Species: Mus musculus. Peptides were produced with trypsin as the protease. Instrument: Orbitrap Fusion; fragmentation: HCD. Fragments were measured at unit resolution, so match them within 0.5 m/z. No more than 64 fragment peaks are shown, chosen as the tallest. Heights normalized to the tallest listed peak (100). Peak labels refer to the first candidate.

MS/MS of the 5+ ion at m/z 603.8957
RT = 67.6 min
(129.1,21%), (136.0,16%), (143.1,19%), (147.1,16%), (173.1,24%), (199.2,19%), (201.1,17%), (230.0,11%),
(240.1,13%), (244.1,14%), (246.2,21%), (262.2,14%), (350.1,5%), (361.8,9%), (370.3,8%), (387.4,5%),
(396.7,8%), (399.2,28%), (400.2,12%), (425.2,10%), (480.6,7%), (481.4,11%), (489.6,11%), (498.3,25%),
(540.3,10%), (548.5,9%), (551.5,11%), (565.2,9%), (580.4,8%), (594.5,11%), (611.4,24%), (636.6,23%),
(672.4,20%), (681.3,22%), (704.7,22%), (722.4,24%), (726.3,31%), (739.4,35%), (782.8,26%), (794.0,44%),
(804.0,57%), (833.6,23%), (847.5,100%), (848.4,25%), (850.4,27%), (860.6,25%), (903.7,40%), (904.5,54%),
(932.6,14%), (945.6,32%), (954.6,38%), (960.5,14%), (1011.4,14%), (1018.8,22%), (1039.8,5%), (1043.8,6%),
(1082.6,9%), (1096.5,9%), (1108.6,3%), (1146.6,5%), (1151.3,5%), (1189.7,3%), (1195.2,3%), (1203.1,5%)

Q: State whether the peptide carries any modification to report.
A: Nope.

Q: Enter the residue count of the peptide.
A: It contains 25 residues.

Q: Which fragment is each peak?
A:
129.1	y1-H2O
147.1	y1
173.1	a2
201.1	b2
244.1	y2-H2O
262.2	y2
370.3	y6++
399.2	y3
498.3	y4
580.4	b10++
611.4	y5
722.4	y6-NH3
739.4	y6
850.4	y7-NH3
903.7	b15++
960.5	b16++
1011.4	b17++
1096.5	y9
1203.1	b20++

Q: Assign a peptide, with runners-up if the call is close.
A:
- ISSMEGERLREEMEEITQQQLVHDK (99%)

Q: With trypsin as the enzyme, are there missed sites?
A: The sequence shows 2: after R8 and R10.

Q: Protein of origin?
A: Serine/threonine-protein kinase mTOR (Mtor, Q9JLN9), residues 274 to 298.